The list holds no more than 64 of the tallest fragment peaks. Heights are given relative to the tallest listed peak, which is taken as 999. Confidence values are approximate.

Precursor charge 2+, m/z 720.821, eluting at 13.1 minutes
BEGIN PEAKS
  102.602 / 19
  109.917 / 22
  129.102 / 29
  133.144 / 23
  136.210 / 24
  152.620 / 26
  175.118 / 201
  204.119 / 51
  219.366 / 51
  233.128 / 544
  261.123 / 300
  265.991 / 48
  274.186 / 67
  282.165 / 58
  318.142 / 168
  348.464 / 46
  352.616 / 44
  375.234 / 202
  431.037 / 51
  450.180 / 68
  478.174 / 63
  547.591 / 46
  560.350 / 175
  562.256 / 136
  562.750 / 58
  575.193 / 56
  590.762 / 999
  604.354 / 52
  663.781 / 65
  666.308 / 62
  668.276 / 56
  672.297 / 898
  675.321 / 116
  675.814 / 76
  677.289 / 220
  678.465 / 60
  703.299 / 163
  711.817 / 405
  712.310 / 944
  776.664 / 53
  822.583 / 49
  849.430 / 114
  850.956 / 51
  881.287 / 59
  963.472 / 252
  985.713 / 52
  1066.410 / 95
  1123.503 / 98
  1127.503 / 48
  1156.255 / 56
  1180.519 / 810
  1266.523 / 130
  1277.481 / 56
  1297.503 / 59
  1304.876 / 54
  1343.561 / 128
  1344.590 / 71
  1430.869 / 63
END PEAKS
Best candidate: PYGC[+57.0215]NEC[+57.0215]GKTVR - very high
Formula: C58H93N19O20S2
Neutral mass: 1439.627 Da
Fragment annotation:
175.118 y1
274.186 y2
375.234 y3
560.350 y5
849.430 y7
963.472 y8
1123.503 y9
562.256 y9^2
1180.519 y10
590.762 y10^2
1343.561 y11
672.297 y11^2
261.123 b2
318.142 b3
478.174 b4
881.287 b7
1066.410 b9
1266.523 b11
663.781 y11-NH3^2
575.193 b5-NH3
233.128 a2
450.180 a4
711.817 precursor-H2O^2
712.310 precursor-NH3^2

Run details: Recorded for this sample: run type: standard. Fragmentation was carried out by HCD. Material: synthetic peptides.